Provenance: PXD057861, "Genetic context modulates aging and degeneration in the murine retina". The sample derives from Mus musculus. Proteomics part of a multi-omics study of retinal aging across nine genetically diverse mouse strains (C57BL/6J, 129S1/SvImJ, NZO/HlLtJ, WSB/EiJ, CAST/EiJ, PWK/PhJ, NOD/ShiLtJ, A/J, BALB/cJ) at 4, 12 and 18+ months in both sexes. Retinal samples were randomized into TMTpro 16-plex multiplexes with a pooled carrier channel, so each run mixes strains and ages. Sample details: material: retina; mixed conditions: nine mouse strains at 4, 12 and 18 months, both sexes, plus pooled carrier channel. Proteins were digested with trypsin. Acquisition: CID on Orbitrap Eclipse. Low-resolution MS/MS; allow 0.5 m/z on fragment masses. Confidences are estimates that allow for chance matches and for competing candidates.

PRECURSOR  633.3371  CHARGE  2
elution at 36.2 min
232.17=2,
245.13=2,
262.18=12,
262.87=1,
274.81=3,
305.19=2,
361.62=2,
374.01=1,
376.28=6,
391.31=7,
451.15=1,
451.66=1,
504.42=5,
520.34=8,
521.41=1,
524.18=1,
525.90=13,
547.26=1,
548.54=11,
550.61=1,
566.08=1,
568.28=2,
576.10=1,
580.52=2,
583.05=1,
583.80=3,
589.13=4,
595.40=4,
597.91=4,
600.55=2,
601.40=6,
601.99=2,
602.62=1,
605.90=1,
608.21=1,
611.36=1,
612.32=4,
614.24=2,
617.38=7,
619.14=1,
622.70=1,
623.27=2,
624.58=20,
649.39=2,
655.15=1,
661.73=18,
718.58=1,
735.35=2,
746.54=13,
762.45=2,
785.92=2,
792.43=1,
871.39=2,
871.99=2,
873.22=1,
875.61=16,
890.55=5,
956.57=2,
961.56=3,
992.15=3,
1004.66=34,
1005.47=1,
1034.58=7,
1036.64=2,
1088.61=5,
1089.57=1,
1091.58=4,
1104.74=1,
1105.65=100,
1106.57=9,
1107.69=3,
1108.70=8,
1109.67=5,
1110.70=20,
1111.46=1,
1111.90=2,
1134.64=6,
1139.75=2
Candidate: (+304.21)-AQLEEESR (prob. 0.99)
Modifications: a TMTpro tag on the N-terminus | Chemical formula: C46[13C]7H89N13[15N]2O20 | Calculated mass: 1264.6584 Da | Share of listed intensity explained: 33% | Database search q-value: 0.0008 | Protein's organism: Mus musculus | Precursor neutral mass: 1264.660 Da | Residues whose order the peaks leave open: none
Matched peaks:
- y2-NH3, 245.13
- y2, 262.18
- b1, 376.28
- y3, 391.31
- b2, 504.42
- y4, 520.34
- y4 isotope, 521.41
- b3-NH3, 600.55
- b3, 617.38
- parent-H2O 2+, 624.58
- b4, 746.54
- y6, 762.45
- b5, 875.61
- y7, 890.55
- b6, 1004.66
- b6 isotope, 1005.47
- b7, 1091.58